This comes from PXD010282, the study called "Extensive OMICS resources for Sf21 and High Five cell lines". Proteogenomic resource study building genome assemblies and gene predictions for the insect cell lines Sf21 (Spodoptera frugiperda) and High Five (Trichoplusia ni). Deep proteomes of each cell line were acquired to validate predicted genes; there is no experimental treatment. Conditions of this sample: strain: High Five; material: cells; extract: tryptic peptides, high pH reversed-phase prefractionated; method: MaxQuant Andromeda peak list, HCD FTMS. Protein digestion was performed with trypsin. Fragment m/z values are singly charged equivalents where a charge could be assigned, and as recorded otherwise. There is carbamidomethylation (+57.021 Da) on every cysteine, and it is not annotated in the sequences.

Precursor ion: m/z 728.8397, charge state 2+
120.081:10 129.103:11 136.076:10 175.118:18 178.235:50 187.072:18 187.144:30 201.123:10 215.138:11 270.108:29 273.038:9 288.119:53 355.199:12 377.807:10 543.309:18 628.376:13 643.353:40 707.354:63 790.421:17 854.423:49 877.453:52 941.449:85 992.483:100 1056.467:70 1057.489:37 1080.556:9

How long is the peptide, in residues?
13 residues.

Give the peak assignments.
175.118 [y1 +R]; 707.354 [y6]; 854.423 [y7 +F]; 941.449 [y8 +S]; 1056.467 [y9 +D]; 187.072 [b2 +AD]; 288.119 [b3 +T]; 643.353 [y6-CH4SO]; 790.421 [y7-CH4SO]; 877.453 [y8-CH4SO]; 992.483 [y9-CH4SO]; 270.108 [b3-H2O]; 187.144 [TL-CO internal]; 215.138 [TL internal]; 120.081 [F immonium]

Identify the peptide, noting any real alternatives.
ADTLDSFGQSM[+15.9949]LR
Posterior probability: 0.99
Other candidates: nothing close

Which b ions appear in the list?
b2 and b3.

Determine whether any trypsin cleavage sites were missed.
No.

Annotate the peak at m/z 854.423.
m/z 854.423 is labelled y7, which refers to the last 7 residues (FGQSMLR), charge 1+.

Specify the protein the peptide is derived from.
Uncharacterized protein LOC113508089 (LOC113508089, A0A7E5X397, Trichoplusia ni), residues 347 to 359.